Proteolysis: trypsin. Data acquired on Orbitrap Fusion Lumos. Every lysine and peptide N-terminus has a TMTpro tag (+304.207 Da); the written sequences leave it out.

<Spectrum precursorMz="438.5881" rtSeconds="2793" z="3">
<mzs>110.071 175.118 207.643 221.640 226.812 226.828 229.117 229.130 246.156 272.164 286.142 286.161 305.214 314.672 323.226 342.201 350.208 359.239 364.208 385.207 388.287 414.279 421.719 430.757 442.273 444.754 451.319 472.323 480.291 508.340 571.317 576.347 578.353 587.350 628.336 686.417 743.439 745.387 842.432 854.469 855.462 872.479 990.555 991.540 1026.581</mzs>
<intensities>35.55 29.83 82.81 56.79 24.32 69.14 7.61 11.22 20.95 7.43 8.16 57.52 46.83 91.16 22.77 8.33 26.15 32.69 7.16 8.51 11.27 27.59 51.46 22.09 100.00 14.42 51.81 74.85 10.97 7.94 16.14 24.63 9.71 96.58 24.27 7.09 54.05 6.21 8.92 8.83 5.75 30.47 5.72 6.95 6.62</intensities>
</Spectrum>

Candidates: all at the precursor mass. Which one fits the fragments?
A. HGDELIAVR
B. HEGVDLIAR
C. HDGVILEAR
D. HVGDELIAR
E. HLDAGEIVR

Selected: B, HEGVDLIAR. Ion matches (b and y): 4 for A, 17 for B, 5 for C, 9 for D and 4 for E.

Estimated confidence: near certain, 99%
Identified fragments:
mz,ion
442.273,b1
587.350,y5
314.672,b3²⁺
472.323,y4
286.161,b2²⁺
221.640,b1²⁺
743.439,y7
421.719,b5²⁺
305.214,cleaved tag
110.071,imm H
359.239,y3
872.479,y8
175.118,y1
414.279,a1
628.336,b3
246.156,y2
571.317,b2
229.130,y2-NH3
842.432,b5
854.469,y8-H2O
385.207,internal GVDL
342.201,internal DLI
286.142,internal EGV
229.117,internal DL
364.208,b4²⁺
686.417,y6
855.462,y8-NH3